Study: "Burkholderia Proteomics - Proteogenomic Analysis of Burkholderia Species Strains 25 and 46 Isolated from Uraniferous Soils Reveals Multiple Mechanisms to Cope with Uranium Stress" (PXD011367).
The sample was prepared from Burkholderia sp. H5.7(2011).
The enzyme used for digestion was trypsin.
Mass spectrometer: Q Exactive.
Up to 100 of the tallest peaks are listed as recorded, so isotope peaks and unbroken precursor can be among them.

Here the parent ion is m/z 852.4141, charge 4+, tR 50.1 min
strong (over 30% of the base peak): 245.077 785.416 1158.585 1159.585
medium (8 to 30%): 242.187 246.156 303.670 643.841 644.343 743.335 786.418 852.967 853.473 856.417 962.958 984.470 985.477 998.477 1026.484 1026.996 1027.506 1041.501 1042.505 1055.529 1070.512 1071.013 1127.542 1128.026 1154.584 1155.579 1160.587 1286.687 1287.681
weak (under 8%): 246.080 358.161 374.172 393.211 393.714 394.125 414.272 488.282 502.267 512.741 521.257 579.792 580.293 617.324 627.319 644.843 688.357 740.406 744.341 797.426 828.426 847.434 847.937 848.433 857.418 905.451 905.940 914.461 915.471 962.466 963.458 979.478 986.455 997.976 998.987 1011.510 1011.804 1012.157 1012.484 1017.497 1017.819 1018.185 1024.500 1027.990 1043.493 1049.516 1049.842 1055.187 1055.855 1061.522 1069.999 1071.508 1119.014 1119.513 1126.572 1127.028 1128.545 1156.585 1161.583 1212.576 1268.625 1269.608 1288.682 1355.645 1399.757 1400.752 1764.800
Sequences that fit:
1. DELNDRIQGLNSGADDYMLKPFEPAELEAR | firm
Formula: C146H228N40O52S
Backbone bonds with an ion: 22 of 29
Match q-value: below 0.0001
Order not fixed by the main ion series: D1-E2, N4-R6, Y17-M18, L27-E28, A29-R30
Peak labels: y2+ = 246.156 | y4+ = 488.282 | y5+ = 617.324 | y6+ = 688.357 | y7+ = 785.416 | y7++ = 393.211 | y8+ = 914.461 | y9+ = 1061.522 | y10+ = 1158.585 | y10++ = 579.792 | y11+ = 1286.687 | y11++ = 643.841 | y12+ = 1399.757 | y14++ = 847.434 | y16++ = 962.466 | y17++ = 997.976 | y18++ = 1026.484 | y19++ = 1069.999 | y20++ = 1127.028 | b2+ = 245.077 | b3+ = 358.161 | b6+ = 743.335 | b7+ = 856.417 | b8+ = 984.470 | b9+ = 1041.501 | b9++ = 521.257 | b10+ = 1154.584 | b11+ = 1268.625 | b12+ = 1355.645 | y18-H2O++ = 1017.497 | b9-NH3++ = 512.741 | a7+ = 828.426 | int. LK = 242.187 | int. PFE = 374.172 | int. DDY = 394.125 | int. KPFE = 502.267 | b2+ isotope = 246.080 | y7++ isotope = 393.714 | y10++ isotope = 580.293 | y11++ isotope = 644.343 | y11++ 2nd isotope = 644.843 | b6+ isotope = 744.341 | y7+ isotope = 786.418 | y14++ isotope = 847.937 | y14++ 2nd isotope = 848.433 | b7+ isotope = 857.418 | y8+ isotope = 915.471 | b8+ isotope = 985.477 | y17++ isotope = 998.477 | y17++ 2nd isotope = 998.987 | b9+ isotope = 1042.505 | b10+ isotope = 1155.579 | b10+ 2nd isotope = 1156.585 | y10+ isotope = 1159.585 | y10+ 2nd isotope = 1160.587 | y10+ 3rd isotope = 1161.583 | y11+ isotope = 1287.681 | y11+ 2nd isotope = 1288.682 | y12+ isotope = 1400.752